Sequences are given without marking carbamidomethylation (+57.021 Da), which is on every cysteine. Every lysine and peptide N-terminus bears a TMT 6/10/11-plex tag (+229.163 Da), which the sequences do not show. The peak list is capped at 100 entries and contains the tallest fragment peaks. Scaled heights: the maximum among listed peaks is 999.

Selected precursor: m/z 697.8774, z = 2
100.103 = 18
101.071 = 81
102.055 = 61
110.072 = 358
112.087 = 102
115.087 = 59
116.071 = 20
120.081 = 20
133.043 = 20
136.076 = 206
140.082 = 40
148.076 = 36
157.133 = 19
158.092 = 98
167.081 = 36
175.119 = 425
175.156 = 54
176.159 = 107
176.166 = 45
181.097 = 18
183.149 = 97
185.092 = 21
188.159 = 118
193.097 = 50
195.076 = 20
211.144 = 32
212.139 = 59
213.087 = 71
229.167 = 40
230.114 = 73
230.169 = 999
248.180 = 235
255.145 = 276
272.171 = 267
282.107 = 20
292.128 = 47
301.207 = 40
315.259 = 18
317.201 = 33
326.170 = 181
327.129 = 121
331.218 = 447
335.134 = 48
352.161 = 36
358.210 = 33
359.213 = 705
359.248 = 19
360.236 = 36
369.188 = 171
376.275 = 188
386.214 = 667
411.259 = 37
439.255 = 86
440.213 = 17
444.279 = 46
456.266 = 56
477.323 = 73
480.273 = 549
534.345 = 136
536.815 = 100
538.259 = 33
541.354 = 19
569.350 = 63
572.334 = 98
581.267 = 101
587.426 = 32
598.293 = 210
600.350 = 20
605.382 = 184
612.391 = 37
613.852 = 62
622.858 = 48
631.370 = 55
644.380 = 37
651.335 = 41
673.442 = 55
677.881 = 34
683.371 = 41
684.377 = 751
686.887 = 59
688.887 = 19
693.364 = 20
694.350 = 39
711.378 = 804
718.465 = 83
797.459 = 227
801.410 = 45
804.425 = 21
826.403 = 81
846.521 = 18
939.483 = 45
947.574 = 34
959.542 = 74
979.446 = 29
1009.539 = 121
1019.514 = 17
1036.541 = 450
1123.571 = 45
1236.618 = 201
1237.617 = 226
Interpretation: EPLDLPDNPR [almost certain, 99%]
Modifications: only the fixed ones
Molecular formula: C58[13C]4H100N15[15N]O20
Theoretical neutral mass: 1393.7404 Da
Matched intensity: 62%
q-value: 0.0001
Protein match: Charged multivesicular body protein 7 (CHMP7, Q8WUX9)
Position in protein: 394-403
Species: Homo sapiens
Measured neutral mass: 1393.740 Da
Order taken from the database: P6-D7
Ion assignments: 175.119 y1, 272.171 y2, 386.214 y3, 598.293 y5, 711.378 y6, 826.403 y7, 939.483 y8, 1036.541 y9, 359.213 b1, 456.266 b2, 569.350 b3, 684.377 b4, 797.459 b5, 1009.539 b7, 158.092 y1-17, 255.145 y2-17, 369.188 y3-17, 581.267 y5-17, 693.364 y6-18, 694.350 y6-17, 1019.514 y9-17, 331.218 a1, 541.354 a3, 183.149 internal PL-28, 185.092 internal PD-28, 211.144 internal PL, 213.087 internal PD, 326.170 internal PLD, 327.129 internal PDN, 439.255 internal PLDL, 440.213 internal LPDN, 651.335 internal PLDLPD, 102.055 Imm-E, 112.087 Imm-R-17, 230.169 whole tag

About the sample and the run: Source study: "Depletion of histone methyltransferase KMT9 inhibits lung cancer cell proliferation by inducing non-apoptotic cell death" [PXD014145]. The sample under study is from Homo sapiens. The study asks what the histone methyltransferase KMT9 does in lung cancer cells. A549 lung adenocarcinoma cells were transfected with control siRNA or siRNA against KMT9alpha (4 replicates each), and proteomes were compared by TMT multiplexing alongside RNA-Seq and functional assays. Recorded for this sample: strain: A549; material: cells; time: 3 days after transfection; medium: DMEM with 10% fetal calf serum; mixed conditions: siControl and siKMT9alpha knock-down, 4 replicates each. The proteins underwent trypsin digestion. Acquisition details: instrument Q Exactive, fragmentation HCD.